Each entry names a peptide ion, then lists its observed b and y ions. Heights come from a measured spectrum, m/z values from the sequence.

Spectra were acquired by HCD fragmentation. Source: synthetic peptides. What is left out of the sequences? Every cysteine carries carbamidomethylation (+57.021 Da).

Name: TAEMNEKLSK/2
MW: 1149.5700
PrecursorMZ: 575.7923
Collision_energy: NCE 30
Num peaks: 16
147.11 120 y1
173.09 749 b2
234.14 230 y2
302.13 310 b3
347.23 140 y3
425.23 40 y7++
433.18 30 b4
489.75 110 y8++
525.27 150 y9++
718.41 360 y6
804.36 20 b7
849.45 669 y7
917.44 30 b8
978.49 999 y8
1004.47 30 b9
1049.53 100 y9

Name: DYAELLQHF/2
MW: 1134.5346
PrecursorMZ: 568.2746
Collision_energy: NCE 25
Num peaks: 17
166.09 30 y1
279.10 669 b2
303.15 250 y2
350.13 310 b3
429.23 40 y7++
431.20 140 y3
479.18 230 b4
485.74 20 b8++
510.76 30 y8++
544.29 380 y4
592.26 130 b5
657.37 460 y5
705.35 40 b6
786.41 519 y6
833.40 10 b7
857.45 999 y7
970.46 20 b8

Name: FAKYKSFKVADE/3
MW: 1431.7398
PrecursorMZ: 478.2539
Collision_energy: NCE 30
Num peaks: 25
148.06 869 y1
219.11 260 b2
263.09 370 y2
319.69 130 b5++
334.12 70 y3
347.21 100 b3
363.20 230 b6++
398.20 20 y7++
433.19 30 y4
436.74 30 b7++
500.78 110 b8++
510.27 190 b4
543.78 90 y9++
550.32 140 b9++
561.29 220 y5
585.84 240 b10++
607.82 480 y10++
638.37 100 b5
643.34 999 y11++
708.36 130 y6
725.40 40 b6
795.39 180 y7
872.47 10 b7
923.48 70 y8
1086.55 70 y9

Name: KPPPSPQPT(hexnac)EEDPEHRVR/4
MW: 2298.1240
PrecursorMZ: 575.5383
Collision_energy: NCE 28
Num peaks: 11
226.15 190 b2
284.18 90 y4++
366.71 50 b7++
397.23 999 y6++
454.74 60 y7++
507.29 160 b5
519.26 50 y8++
583.78 60 y9++
696.34 260 b11++
732.40 130 b7
793.44 100 y6

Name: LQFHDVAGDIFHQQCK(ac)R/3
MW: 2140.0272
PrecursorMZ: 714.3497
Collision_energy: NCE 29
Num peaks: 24
175.12 220 y1
242.15 669 b2
389.22 70 b3
449.72 440 y6++
505.26 80 y3
523.25 210 y7++
579.80 300 y8++
633.31 300 y4
637.31 60 y9++
641.30 200 b5
665.82 180 y10++
701.34 400 y11++
740.37 200 b6
750.87 320 y12++
754.87 90 b13++
761.37 599 y5
808.39 999 y13++
876.92 929 y14++
898.43 340 y6
950.45 899 y15++
983.46 290 b9
1045.50 110 y7
1243.61 110 b11
1330.63 70 y10

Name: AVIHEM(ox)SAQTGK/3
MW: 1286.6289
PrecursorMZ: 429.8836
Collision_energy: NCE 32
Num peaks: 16
147.11 190 y1
171.11 290 b2
204.13 340 y2
305.18 430 y3
421.26 30 b4
433.24 130 y4
502.73 999 y9++
504.28 110 y5
559.27 290 y10++
591.31 200 y6
608.80 80 y11++
697.33 30 b6
738.35 160 y7
784.37 50 b7
867.39 380 y8
1004.45 40 y9

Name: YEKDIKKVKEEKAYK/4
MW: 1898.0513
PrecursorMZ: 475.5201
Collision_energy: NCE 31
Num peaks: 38
147.11 90 y1
255.16 20 y4++
293.11 100 b2
310.18 40 y2
319.68 70 y5++
374.89 40 y9+++
378.23 10 b9+++
381.21 60 y3
384.20 10 y6++
389.21 30 b6++
417.59 40 y10+++
421.21 30 b3
448.25 50 y7++
453.26 30 b7++
455.28 999 y11+++
464.26 40 b11+++
493.62 30 y12+++
497.78 80 y8++
506.96 40 b12+++
509.31 40 y4
536.24 599 b4
536.32 300 y13+++
561.83 370 y9++
566.84 20 b9++
579.34 210 y14+++
584.99 50 b14+++
625.88 170 y10++
631.36 40 b10++
638.35 20 y5
649.32 30 b5
682.42 40 y11++
695.88 20 b11++
739.93 100 y12++
759.93 10 b12++
767.39 50 y6
795.45 40 b13++
895.49 30 y7
994.56 30 y8

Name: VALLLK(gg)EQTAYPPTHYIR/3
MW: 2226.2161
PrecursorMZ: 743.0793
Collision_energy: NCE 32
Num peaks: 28
171.11 190 b2
175.12 50 y1
284.20 230 b3
288.20 20 y2
294.67 10 y4++
393.72 100 y6++
397.28 80 b4
442.24 480 y7++
451.27 20 y3
510.36 20 b5
523.77 30 y8++
588.33 40 y4
689.37 50 y5
738.37 10 y12++
752.50 20 b6
786.43 360 y6
859.44 50 y13++
883.48 999 y7
915.98 50 y14++
972.52 40 y15++
1029.06 20 y16++
1046.54 180 y8
1117.58 120 y9
1181.69 20 b10
1218.63 90 y10
1344.75 10 b11
1346.69 60 y11
1475.73 60 y12

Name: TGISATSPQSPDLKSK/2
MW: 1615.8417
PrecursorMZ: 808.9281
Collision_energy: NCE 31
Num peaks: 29
147.11 20 y1
159.08 60 b2
234.14 160 y2
272.16 110 b3
359.19 110 b4
362.24 100 y3
430.23 80 b5
475.32 150 y4
500.28 110 y9++
531.28 60 b6
543.79 50 y10++
594.32 40 y11++
618.31 70 b7
629.84 60 y12++
673.35 340 y13++
687.40 270 y6
729.89 90 y14++
758.40 60 y15++
774.44 170 y7
843.42 20 b9
902.49 40 y8
930.45 30 b10
999.55 999 y9
1086.58 490 y10
1142.53 30 b12
1187.63 450 y11
1255.62 30 b13
1258.66 160 y12
1345.70 230 y13

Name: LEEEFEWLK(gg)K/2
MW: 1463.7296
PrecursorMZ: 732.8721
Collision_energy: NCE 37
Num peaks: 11
147.11 120 y1
243.13 609 b2
372.18 170 b3
389.25 999 y2
501.22 50 b4
502.33 380 y3
688.41 300 y4
817.46 170 y5
964.53 160 y6
1093.57 50 y7
1222.61 90 y8

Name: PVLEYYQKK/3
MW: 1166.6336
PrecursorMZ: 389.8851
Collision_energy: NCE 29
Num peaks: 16
147.11 460 y1
197.13 999 b2
275.21 490 y2
283.67 120 y4++
310.21 539 b3
365.20 250 y5++
403.27 350 y3
429.72 60 y6++
439.26 839 b4
486.26 509 y7++
535.80 300 y8++
566.33 779 y4
602.32 160 b5
729.39 969 y5
858.44 789 y6
971.52 230 y7

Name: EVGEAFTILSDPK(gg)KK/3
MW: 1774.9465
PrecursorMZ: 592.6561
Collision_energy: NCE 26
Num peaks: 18
147.11 20 y1
229.12 70 b2
307.70 20 y4++
408.73 30 y6++
465.27 50 y7++
521.82 60 y8++
572.34 220 y9++
614.40 80 y4
645.87 460 y10++
681.39 899 y11++
729.43 20 y5
745.91 80 y12++
774.43 999 y13++
816.46 80 y6
823.96 30 y14++
929.54 70 y7
1042.63 20 y8
1143.67 10 y9

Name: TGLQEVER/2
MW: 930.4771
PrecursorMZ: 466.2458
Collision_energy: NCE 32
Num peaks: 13
159.08 290 b2
175.12 230 y1
272.16 110 b3
304.16 130 y2
330.67 50 y5++
387.21 50 y6++
400.22 30 b4
403.23 280 y3
529.26 10 b5
532.27 719 y4
660.33 999 y5
773.42 210 y6
830.44 240 y7